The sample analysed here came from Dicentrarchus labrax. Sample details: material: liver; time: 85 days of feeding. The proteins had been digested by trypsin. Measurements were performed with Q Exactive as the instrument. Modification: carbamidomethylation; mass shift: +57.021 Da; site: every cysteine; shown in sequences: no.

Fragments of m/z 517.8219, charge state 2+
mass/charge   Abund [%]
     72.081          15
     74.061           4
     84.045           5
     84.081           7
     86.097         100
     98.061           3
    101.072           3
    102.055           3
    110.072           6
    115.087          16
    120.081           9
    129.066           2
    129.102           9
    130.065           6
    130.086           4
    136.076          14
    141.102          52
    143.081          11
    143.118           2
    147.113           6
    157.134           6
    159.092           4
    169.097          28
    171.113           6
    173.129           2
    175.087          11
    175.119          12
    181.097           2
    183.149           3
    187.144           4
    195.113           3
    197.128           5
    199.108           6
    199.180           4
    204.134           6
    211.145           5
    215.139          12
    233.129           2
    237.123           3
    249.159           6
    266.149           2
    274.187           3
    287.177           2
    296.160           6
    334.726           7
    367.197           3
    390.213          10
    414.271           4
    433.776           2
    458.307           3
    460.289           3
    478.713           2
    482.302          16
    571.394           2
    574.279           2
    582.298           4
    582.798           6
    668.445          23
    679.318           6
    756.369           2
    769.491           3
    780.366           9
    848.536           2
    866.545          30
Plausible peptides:
1. APPTPLLAVR 0.99
Chemical formula: C48H83N13O12 | Monoisotopic mass: 1033.6284 Da | Backbone bonds with an ion: 8 of 9 | Species: Dicentrarchus labrax | Neutral mass: 1033.629 Da | Order not fixed by the main ion series: L7-A8
Fragment annotation:
- 72.081: imm(V)
- 74.061: imm(T)
- 86.097: imm(L/I)
- 141.102: a2
- 143.118: internal-AV-CO
- 169.097: b2
- 171.113: internal-AV
- 175.119: y1
- 181.097: internal-PT-H2O
- 183.149: internal-PL-CO
- 195.113: internal-PP
- 199.108: internal-PT
- 211.145: internal-PL
- 266.149: b3
- 274.187: y2
- 296.160: internal-PPT
- 334.726: y6^2
- 367.197: b4
- 433.776: y8^2
- 458.307: y4
- 482.302: y9^2
- 571.394: y5
- 668.445: y6
- 769.491: y7
- 848.536: y8-H2O
- 866.545: y8